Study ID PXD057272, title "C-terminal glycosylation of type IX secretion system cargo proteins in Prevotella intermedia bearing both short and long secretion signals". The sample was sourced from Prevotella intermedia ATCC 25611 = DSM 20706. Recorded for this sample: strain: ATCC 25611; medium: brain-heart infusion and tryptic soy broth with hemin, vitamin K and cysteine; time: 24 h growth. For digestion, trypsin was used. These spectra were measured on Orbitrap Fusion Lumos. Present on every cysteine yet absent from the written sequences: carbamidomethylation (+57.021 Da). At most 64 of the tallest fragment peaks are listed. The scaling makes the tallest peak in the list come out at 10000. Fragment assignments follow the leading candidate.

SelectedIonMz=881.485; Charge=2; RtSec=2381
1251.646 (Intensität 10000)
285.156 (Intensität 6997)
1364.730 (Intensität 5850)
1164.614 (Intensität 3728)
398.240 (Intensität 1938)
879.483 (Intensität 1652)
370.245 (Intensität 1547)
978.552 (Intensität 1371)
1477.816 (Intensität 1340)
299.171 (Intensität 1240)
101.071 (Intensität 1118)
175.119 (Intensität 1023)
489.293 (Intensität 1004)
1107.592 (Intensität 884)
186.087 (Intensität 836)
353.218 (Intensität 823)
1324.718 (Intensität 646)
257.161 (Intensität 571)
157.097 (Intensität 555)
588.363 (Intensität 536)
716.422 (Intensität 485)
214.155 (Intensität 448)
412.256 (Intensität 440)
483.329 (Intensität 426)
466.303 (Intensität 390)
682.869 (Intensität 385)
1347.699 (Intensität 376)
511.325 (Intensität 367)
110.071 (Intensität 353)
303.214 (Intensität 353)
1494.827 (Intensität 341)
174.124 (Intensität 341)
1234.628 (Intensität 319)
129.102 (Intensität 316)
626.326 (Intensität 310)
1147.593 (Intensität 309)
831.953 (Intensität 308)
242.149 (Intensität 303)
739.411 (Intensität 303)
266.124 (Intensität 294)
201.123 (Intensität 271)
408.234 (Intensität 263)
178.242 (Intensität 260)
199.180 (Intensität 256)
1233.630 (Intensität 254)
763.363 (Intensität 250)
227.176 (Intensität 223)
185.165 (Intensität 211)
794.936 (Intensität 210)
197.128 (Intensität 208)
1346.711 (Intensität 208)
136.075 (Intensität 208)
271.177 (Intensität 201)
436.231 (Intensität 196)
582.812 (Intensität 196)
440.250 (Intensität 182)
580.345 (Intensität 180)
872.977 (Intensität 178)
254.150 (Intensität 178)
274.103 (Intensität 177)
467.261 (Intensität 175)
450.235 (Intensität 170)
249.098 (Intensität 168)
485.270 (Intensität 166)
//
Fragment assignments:
m/z 175.119: y1 +R
m/z 303.214: y2 +K
m/z 489.293: y3 +W
m/z 588.363: y4 +V
m/z 716.422: y5 +Q
m/z 879.483: y6 +Y
m/z 978.552: y7 +V
m/z 1107.592: y8 +E
m/z 1164.614: y9 +G
m/z 582.812: y9++
m/z 1251.646: y10 +S
m/z 626.326: y10++
m/z 1364.730: y11 +I
m/z 682.869: y11++
m/z 1477.816: y12 +I
m/z 739.411: y12++
m/z 831.953: y14++ +GQ
m/z 157.097: b2 +VG
m/z 285.156: b3 +Q
m/z 398.240: b4 +I
m/z 511.325: b5 +I
m/z 1147.593: y9-NH3
m/z 1233.630: y10-H2O
m/z 1234.628: y10-NH3
m/z 1346.711: y11-H2O
m/z 1347.699: y11-NH3
m/z 580.345: b6-H2O
m/z 129.102: a2
m/z 257.161: a3
m/z 370.245: a4
m/z 483.329: a5
m/z 872.977: prec-NH3++
m/z 186.087: int GQ
m/z 199.180: int II-CO
m/z 201.123: int IS
m/z 214.155: int QI-CO
m/z 227.176: int II
m/z 242.149: int QI
m/z 274.103: int SGE
m/z 299.171: int GQI
m/z 412.256: int GQII
m/z 101.071: Imm-Q
m/z 136.075: Imm-Y
Plausible peptides: {"VGQIISGEVYQVWKR": "99%"}
Modified residues: none
Molecular formula: C81H128N22O22
Theoretical neutral mass: 1760.9574 Da
Share of listed intensity explained: 89%
Cleavages seen: 14 of 14
Protein match: Transcription termination/antitermination protein NusA (nusA, A0A0H5AZ70)
Organism: Prevotella intermedia
Order not fixed by the main ion series: none